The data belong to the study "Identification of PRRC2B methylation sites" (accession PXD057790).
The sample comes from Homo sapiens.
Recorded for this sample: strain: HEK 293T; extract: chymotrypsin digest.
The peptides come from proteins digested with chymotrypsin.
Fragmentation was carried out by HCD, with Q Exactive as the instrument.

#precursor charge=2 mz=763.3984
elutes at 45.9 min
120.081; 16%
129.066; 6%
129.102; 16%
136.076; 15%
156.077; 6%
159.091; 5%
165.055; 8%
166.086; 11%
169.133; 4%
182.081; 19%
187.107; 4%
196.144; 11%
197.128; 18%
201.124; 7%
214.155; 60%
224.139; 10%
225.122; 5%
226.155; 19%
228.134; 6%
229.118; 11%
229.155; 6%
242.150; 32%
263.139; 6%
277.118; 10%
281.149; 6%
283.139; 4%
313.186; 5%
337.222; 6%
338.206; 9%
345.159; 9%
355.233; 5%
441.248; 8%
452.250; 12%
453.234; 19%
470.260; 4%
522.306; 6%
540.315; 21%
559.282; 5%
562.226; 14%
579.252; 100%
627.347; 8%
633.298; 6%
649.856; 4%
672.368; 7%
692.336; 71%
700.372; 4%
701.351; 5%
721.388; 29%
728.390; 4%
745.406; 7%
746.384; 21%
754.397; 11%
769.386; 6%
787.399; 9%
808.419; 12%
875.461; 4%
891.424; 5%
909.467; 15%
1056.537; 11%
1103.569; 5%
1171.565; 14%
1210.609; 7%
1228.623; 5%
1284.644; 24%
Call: QILDFTSPKQSVY
Reliability: 99%
Modified residues: none
Theoretical neutral mass: 1524.7824 Da
Mass error: -0.1 ppm
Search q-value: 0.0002
Protein: Large ribosomal subunit protein uL1m (MRPL1, Q9BYD6)
Location: 110-122
Observed mass: 1524.782 Da
Identified fragments: 182.081: y1+, 281.149: y2+, 721.388: y6+, 808.419: y7+, 909.467: y8+, 1056.537: y9+, 1171.565: y10+, 1284.644: y11+, 242.150: b2+, 355.233: b3+, 470.260: b4+, 263.139: y2-H2O+, 224.139: b2-H2O+, 225.122: b2-NH3+, 337.222: b3-H2O+, 338.206: b3-NH3+, 452.250: b4-H2O+, 453.234: b4-NH3+, 700.372: b6-H2O+, 701.351: b6-NH3+, 787.399: b7-H2O+, 1228.623: b11-NH3+, 214.155: a2+, 754.397: prec-H2O++, 187.107: SV internal, 201.124: LD-CO internal, 226.155: PK internal, 229.118: LD internal, 313.186: SPK internal, 441.248: SPKQ internal, 540.315: PKQSV internal, 120.081: imm(F), 136.076: imm(Y)